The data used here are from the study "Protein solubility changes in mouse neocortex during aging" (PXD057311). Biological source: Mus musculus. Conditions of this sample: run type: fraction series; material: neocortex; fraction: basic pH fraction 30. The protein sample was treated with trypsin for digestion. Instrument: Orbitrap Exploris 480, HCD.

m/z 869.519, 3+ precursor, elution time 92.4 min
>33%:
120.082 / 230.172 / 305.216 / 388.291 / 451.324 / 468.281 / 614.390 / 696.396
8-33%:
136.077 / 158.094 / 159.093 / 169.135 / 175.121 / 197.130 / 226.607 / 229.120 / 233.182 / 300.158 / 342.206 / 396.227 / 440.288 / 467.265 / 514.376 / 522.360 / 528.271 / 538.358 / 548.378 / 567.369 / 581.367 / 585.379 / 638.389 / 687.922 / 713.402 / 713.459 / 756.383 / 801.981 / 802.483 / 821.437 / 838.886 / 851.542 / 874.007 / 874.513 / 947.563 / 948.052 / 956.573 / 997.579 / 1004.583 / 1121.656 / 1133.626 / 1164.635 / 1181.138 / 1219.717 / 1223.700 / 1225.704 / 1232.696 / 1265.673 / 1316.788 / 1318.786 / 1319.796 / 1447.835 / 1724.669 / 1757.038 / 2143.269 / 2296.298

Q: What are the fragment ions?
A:
* 451.324 = y1
* 614.390 = y2
* 713.459 = y3
* 947.563 = y5
* 1004.583 = y6
* 1133.626 = y7
* 1232.696 = y8
* 468.281 = b1
* 581.367 = b2
* 696.396 = b3
* 638.389 = b5^2
* 687.922 = b6^2
* 801.981 = b8^2
* 874.007 = b10^2
* 440.288 = a1
* 229.120 = int LD
* 120.082 = imm(F)
* 136.077 = imm(Y)
* 305.216 = cleaved tag
* 802.483 = b8^2 iso1
* 874.513 = b10^2 iso1

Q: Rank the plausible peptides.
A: {"(tmtpro)-YLDFK(tmtpro)VVEGSFVYK(tmtpro)": "99%"}

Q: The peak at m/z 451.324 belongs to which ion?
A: Peak m/z 451.324 -> y1: the last residue (K), charge 1+.

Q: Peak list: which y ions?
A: y1, y2, y3, y5, y6, y7 and y8.